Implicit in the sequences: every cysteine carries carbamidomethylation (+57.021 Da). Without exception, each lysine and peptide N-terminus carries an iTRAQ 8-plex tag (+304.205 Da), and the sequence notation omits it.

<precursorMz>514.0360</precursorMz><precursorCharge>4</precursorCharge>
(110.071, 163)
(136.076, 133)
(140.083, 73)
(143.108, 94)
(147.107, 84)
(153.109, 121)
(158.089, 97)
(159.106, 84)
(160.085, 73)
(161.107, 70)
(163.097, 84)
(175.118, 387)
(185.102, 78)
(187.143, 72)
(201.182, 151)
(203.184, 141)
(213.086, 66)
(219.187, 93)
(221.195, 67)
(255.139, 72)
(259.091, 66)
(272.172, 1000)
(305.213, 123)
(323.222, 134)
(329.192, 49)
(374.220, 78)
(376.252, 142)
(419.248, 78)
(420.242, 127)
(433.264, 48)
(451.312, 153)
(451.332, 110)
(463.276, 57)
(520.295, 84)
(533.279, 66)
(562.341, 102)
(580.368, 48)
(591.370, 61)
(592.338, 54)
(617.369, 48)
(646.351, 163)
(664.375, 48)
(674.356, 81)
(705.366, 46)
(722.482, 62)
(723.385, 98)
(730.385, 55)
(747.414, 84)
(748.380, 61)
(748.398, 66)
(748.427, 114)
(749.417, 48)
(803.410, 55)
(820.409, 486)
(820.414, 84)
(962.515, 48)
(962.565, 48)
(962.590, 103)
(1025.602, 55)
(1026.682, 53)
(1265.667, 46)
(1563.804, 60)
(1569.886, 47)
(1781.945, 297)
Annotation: y2 272.172, b4 820.409, y1 175.118, b10 1781.945, b1 420.242, intact tag 305.213, y10-H2O(2+) 730.385, y8(2+) 617.369, b8 1569.886
Likeliest peptide: DREN[+0.9840]GLFKPDPR (confidence 0.40)
Precursor neutral mass: 2052.115 Da

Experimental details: Taxon: Arachis hypogaea. Sample details: run type: fraction series; material: shell; extract: high-pH reversed-phase peptide fraction; itraq channels: mixed treatment conditions. The protease used was trypsin. Source instrument: TripleTOF 5600.